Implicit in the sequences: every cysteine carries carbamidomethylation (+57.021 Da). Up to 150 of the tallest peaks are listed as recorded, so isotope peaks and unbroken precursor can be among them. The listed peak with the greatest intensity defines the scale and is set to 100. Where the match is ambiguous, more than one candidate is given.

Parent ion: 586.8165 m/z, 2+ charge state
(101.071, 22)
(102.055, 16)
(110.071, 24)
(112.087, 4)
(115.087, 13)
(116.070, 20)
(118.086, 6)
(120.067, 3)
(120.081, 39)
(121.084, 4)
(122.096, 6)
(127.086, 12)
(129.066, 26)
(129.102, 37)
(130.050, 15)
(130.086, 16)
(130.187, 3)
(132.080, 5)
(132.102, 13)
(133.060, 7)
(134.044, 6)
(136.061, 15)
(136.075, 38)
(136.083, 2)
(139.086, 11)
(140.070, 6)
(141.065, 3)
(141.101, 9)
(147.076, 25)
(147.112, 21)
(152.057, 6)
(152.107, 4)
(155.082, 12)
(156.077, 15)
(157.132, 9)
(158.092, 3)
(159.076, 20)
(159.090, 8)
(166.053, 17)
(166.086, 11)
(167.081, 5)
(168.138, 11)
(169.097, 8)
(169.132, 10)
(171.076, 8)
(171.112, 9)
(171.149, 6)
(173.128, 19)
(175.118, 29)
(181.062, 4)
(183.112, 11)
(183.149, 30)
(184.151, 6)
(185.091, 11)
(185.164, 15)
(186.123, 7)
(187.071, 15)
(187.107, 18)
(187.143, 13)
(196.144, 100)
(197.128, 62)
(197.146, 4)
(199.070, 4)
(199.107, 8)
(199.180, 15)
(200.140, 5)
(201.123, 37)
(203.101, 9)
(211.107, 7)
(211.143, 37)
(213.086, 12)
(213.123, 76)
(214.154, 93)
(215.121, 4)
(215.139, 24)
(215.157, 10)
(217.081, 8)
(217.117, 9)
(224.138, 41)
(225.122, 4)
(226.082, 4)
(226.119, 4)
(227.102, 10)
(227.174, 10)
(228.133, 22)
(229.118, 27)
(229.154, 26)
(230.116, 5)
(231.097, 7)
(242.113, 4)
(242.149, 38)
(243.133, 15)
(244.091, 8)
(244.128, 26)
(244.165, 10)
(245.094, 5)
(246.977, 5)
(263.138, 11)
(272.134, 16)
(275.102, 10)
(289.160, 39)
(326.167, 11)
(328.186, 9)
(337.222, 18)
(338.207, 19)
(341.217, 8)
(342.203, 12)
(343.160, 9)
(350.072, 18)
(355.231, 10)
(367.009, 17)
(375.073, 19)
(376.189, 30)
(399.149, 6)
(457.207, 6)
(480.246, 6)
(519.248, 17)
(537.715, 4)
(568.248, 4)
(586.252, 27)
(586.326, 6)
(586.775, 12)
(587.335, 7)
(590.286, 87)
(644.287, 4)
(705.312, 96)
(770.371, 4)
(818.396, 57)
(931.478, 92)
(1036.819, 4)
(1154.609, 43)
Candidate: QILLDATENR
Conf.: 0.99
PTMs: none | Elemental formula: C49H85N15O18 | Calculated mass: 1171.6197 Da | Mass error: -1.1 ppm | Explained intensity: 31% | Backbone bonds with an ion: 7 of 9 | Precursor neutral mass: 1171.618 Da
What each peak is: 175.12 [y1] | 289.16 [y2] | 519.25 [y4] | 590.29 [y5] | 705.31 [y6] | 818.40 [y7] | 931.48 [y8] | 242.15 [b2] | 355.23 [b3] | 158.09 [y1-NH3] | 272.13 [y2-NH3] | 224.14 [b2-H2O] | 225.12 [b2-NH3] | 337.22 [b3-H2O] | 338.21 [b3-NH3] | 101.07 [a1] | 214.15 [a2] | 342.20 [int. LLD] | 102.06 [imm E] | 112.09 [imm R-NH3] | 215.16 [a2 iso1]

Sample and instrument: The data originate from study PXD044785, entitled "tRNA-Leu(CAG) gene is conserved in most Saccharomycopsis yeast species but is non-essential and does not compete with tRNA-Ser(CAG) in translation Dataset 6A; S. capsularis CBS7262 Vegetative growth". The origin of the sample is Saccharomycopsis capsularis. The sample: strain: CBS7262; material: cells; time: vegetative growth, 3 days; medium: YPD agar. Peptides were generated by digestion with trypsin. Instrument for these spectra: Q Exactive. The peak lists were processed by MaxQuant, which moves fragments of known charge to their 1+ m/z.